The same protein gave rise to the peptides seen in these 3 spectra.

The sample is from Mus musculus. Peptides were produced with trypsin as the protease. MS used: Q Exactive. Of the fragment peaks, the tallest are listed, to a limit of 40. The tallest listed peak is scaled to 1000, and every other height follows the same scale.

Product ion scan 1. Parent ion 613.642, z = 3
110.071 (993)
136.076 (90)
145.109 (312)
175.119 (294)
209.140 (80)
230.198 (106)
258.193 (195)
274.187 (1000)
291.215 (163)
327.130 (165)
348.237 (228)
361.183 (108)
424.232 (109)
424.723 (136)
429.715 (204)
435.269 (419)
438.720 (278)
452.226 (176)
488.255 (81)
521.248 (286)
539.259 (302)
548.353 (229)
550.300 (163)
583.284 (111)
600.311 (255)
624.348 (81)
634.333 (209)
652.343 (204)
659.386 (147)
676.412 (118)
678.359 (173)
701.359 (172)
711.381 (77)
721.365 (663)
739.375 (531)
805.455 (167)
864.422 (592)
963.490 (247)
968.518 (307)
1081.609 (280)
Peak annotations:
- 110.071: imm(H)
- 136.076: imm(Y)
- 145.109: whole tag
- 175.119: y1
- 274.187: y2
- 327.130: PND internal
- 424.232: a3
- 429.715: b7-18^2
- 438.720: b7^2
- 452.226: b3
- 488.255: b8^2
- 521.248: b4-18
- 539.259: b4
- 583.284: y5-17
- 600.311: y5
- 624.348: a5
- 634.333: b5-18
- 652.343: b5
- 701.359: y6
- 711.381: a6
- 721.365: b6-18
- 739.375: b6
- 864.422: y7
- 963.490: y8
Likeliest peptide: [iTRAQ4plex]-GSYSLSHVYTPNDVR
Confidence: very strong

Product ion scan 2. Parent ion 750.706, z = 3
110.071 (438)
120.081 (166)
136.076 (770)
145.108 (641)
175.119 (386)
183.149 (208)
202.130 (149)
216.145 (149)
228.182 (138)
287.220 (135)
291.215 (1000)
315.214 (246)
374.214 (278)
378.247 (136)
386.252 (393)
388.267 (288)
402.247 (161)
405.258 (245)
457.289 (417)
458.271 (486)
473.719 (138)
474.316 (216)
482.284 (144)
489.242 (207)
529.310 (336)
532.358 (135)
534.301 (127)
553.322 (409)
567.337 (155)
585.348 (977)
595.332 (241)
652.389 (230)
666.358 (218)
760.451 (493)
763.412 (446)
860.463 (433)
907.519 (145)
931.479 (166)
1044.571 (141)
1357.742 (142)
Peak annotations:
- 136.076: imm(Y)
- 145.108: whole tag
- 202.130: b1
- 287.220: a2
- 291.215: y1
- 315.214: b2
- 386.252: b3
- 405.258: y2
- 457.289: b4
- 534.301: y3
- 567.337: b5-18
- 585.348: b5
Likeliest peptide: [iTRAQ4plex]-GIAAQPLYTGYC[Carbamidomethyl]NYENK[iTRAQ4plex]
Confidence: very strong

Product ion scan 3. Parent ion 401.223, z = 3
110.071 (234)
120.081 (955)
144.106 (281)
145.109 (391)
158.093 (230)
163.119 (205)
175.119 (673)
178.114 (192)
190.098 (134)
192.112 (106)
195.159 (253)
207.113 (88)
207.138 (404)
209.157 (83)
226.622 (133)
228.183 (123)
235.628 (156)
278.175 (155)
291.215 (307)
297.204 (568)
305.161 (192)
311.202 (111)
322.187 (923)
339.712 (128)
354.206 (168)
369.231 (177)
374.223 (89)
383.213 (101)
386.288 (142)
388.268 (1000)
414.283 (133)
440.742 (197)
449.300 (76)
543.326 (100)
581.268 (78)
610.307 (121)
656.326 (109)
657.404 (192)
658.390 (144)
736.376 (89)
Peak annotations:
- 120.081: imm(F)
- 145.109: whole tag
- 158.093: y1-17
- 175.119: y1
- 209.157: b1^2
- 305.161: y2-17
- 311.202: b3^2
- 322.187: y2
- 339.712: b4^2
- 374.223: b5-18^2
- 440.742: b6^2
- 581.268: y5
Likeliest peptide: [iTRAQ4plex]-K[iTRAQ4plex]GFGSDFR
Confidence: very strong

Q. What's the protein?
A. Beta-hexosaminidase subunit beta (Hexb, P20060).

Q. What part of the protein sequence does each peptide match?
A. GSYSLSHVYTPNDVR (237-251), KGFGSDFR (353-360), GIAAQPLYTGYCNYENK (519-535).

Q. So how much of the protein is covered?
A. Residue count: 40 covered of 536 total (7%).